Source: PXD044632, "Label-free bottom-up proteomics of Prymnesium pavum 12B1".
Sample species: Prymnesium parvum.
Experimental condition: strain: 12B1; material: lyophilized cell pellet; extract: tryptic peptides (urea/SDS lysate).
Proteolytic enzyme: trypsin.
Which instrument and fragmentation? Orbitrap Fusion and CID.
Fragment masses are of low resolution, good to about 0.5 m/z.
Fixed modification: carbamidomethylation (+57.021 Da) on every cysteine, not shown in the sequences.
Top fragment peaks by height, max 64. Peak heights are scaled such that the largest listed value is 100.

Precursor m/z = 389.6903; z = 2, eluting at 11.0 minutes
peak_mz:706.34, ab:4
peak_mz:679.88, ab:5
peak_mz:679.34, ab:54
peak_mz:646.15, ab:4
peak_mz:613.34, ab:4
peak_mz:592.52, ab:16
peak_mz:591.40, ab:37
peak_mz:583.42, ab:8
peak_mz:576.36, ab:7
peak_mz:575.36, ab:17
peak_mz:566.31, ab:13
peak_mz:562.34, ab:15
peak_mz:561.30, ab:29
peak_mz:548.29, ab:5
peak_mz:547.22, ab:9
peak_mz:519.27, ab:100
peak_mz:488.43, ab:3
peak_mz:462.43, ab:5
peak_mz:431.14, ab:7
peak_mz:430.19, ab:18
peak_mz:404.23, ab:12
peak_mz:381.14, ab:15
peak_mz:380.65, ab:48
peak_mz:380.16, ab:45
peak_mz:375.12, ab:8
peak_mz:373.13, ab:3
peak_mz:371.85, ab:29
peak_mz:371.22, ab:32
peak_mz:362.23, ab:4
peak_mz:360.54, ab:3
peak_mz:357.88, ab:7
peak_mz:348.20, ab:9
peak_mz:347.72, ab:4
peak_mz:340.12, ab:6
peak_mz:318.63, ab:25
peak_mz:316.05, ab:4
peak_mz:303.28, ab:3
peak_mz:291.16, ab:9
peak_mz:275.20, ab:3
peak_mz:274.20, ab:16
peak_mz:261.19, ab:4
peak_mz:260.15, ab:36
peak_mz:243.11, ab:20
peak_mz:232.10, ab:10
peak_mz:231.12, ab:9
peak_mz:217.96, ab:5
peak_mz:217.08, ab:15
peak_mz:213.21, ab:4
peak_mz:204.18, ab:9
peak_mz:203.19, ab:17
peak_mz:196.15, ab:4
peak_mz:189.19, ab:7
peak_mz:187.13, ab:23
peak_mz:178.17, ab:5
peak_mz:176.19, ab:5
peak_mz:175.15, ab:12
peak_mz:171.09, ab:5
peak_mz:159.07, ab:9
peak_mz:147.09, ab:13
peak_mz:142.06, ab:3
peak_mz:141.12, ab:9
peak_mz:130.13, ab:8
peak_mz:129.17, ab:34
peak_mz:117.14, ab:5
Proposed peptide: VCDISGK
Confidence: 99%
Mods: only the fixed ones
Elemental formula: C31H55N9O12S
Backbone bonds with an ion: 6 of 6
Protein match: Large ribosomal subunit protein bL28c (AB1Y20_014095, A0AB34IGC7)
Species: Prymnesium parvum
Annotated peaks: 147.09 (y1), 204.18 (y2), 291.16 (y3), 404.23 (y4), 519.27 (y5), 679.34 (y6), 340.12 (y6++), 260.15 (b2), 375.12 (b3), 575.36 (b5), 129.17 (y1-H2O), 187.13 (y2-NH3), 232.10 (a2), 547.22 (a5), 380.65 (precursor-H2O++), 576.36 (b5 isotope)